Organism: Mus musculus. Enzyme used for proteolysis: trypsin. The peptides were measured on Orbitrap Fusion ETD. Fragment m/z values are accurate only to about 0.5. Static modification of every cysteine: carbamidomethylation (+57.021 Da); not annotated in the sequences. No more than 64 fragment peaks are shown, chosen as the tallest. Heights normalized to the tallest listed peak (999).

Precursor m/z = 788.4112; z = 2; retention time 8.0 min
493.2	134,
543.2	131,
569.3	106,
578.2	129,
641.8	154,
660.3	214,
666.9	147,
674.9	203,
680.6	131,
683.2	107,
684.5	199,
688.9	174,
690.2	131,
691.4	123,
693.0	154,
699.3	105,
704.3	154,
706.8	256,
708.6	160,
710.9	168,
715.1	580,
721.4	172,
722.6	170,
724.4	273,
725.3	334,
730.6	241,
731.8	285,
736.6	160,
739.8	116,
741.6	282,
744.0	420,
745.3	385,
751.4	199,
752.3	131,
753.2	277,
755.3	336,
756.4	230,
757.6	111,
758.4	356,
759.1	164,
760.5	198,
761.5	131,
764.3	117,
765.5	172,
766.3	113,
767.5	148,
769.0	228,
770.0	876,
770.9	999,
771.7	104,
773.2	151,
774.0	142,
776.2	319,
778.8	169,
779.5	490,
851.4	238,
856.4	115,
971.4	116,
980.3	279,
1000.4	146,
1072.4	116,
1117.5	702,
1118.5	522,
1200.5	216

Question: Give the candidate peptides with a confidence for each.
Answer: GSVSKHEFQAETKK, confident, 99%

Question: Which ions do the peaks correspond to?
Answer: [(578.2, "b6-H2O+"), (666.9, "y11++"), (704.3, "y6+"), (725.3, "b7+"), (779.5, "parent-H2O++"), (851.4, "y7+"), (980.3, "y8+"), (1000.4, "b9+"), (1117.5, "y9+"), (1118.5, "y9+ M+1"), (1200.5, "b11+")]